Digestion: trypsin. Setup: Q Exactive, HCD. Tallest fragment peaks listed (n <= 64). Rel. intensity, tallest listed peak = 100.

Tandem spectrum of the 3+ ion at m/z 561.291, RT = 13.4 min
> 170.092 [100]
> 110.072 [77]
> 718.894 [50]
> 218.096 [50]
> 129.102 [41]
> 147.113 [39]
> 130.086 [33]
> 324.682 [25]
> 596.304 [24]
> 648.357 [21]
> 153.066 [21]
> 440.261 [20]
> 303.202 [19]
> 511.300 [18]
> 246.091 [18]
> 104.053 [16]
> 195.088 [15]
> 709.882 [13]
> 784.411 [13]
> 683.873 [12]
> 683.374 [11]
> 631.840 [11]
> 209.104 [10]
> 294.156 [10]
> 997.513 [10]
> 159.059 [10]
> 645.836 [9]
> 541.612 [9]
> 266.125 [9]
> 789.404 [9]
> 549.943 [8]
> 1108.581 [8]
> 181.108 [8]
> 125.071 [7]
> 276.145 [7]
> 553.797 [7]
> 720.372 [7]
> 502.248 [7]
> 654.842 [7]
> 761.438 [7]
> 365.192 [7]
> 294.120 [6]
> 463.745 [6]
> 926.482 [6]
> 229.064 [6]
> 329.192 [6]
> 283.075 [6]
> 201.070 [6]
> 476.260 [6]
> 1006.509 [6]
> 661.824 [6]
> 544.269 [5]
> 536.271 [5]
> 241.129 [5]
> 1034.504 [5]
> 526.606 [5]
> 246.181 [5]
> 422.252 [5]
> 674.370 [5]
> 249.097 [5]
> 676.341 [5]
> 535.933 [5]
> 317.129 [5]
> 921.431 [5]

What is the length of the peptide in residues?
A total of 15 residues.

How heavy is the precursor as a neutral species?
Take the m/z, subtract 1.00728, multiply what remains by 3, and you get 1680.851 Da.

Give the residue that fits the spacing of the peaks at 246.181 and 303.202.
The match is glycine (G): gap 57.021, residue mass 57.021.

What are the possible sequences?
NMATRPYSIHAHGVK
Certainty: almost certain, 99%

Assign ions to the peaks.
m/z 147.113: y1+
m/z 246.181: y2+
m/z 303.202: y3+
m/z 440.261: y4+
m/z 511.300: y5+
m/z 648.357: y6+
m/z 324.682: y6++
m/z 761.438: y7+
m/z 1108.581: y10+
m/z 683.374: y12++
m/z 718.894: y13++
m/z 784.411: y14++
m/z 246.091: b2+
m/z 317.129: b3+
m/z 921.431: b8+
m/z 1034.504: b9+
m/z 129.102: y1-H2O+
m/z 130.086: y1-NH3+
m/z 422.252: y4-H2O+
m/z 674.370: y12-H2O++
m/z 709.882: y13-H2O++
m/z 229.064: b2-NH3+
m/z 218.096: a2+
m/z 1006.509: a9+
m/z 181.108: int. HA-CO
m/z 195.088: int. HG
m/z 209.104: int. HA
m/z 266.125: int. AHG
m/z 294.156: int. HGV
m/z 329.192: int. ATR
m/z 365.192: int. AHGV
m/z 104.053: immonium M
m/z 110.072: immonium H
m/z 683.873: y12++ 13C

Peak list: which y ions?
y1, y2, y3, y4, y5, y6, y7, y10, y12, y13 and y14.

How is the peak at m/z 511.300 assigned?
That's y5+ at m/z 511.300, in other words the last 5 residues (AHGVK), charge 1+.

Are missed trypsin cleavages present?
It has none.